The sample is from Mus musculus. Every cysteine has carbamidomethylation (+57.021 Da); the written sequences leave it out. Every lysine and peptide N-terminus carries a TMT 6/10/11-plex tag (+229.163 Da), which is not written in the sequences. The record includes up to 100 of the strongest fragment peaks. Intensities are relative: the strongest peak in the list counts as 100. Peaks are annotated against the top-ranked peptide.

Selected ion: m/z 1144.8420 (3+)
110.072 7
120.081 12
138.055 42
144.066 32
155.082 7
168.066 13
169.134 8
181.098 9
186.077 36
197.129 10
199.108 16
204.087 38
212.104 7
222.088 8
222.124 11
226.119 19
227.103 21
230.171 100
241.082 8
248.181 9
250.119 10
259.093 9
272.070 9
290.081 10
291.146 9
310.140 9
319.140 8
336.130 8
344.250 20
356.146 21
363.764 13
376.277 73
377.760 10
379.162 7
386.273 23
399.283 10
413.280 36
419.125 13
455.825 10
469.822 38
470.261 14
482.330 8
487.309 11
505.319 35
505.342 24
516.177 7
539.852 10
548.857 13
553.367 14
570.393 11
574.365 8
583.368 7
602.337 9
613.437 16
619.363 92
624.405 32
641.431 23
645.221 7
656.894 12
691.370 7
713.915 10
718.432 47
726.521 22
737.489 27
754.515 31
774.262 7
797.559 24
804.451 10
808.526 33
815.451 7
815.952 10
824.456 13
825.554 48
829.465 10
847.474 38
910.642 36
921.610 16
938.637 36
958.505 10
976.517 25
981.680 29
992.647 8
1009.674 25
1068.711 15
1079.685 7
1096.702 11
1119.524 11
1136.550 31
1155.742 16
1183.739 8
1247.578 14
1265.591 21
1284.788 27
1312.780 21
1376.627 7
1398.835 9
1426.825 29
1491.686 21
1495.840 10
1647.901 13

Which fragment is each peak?
y1+ +K (376.277); y2+ +E (505.319); y3+ +N (619.363); y4+ +V (718.432); y5+ +E (847.474); y6+ +E (976.517); y7+ +C (1136.550); y8+ +E (1265.591); y10+ +PE (1491.686); b1+ +R (386.273); b3+ +LA (570.393); b4+ +A (641.431); b5+ +L (754.515); b5++ (377.760); b6+ +A (825.554); b6++ (413.280); b7+ +L (938.637); b7++ (469.822); b8+ +A (1009.674); b8++ (505.342); b9+ +S (1096.702); b9++ (548.857); b10+ +S (1183.739); b11+ +E (1312.780); b11++ (656.894); b12+ +N (1426.825); b12++ (713.915); y2-H2O+ (487.309); y3-NH3+ (602.337); y5-H2O+ (829.465); y6-H2O+ (958.505); y7-NH3+ (1119.524); y8-H2O+ (1247.578); y9-H2O+ (1376.627); b2-NH3+ (482.330); b3-NH3+ (553.367); b4-NH3+ (624.405); b5-NH3+ (737.489); b6-NH3+ (808.526); b7-NH3+ (921.610); b8-NH3+ (992.647); b9-NH3+ (1079.685); b9-H2O++ (539.852); b10-H2O++ (583.368); b13-H3PO4+ (1495.840); a4+ (613.437); a5+ (726.521); a6+ (797.559); a7+ (910.642); a8+ (981.680); a9+ (1068.711); a10+ (1155.742); a11+ (1284.788); a12+ (1398.835); internal PE-CO (199.108); internal PE (227.103); internal EE-H2O (241.082); internal EE (259.093); internal EC-H2O (272.070); internal EC (290.081); internal PEE (356.146); internal EEC (419.125); internal PEEC (516.177); internal PEECE (645.221); internal PEECEE (774.262); intact tag (230.171)

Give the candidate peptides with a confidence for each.
- RLAALALASSENS[Phospho]S[Phospho]T[Phospho]PEECEEVNEK (prob. 99%)

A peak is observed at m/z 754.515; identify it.
Ion b5+ is the peak at m/z 754.515: the first 5 residues (RLAAL), charge 1+.

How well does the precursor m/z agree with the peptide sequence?
Error in ppm: +0.9 (calculated m/z 1144.8410).

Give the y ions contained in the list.
y1, y2, y3, y4, y5, y6, y7, y8 and y10.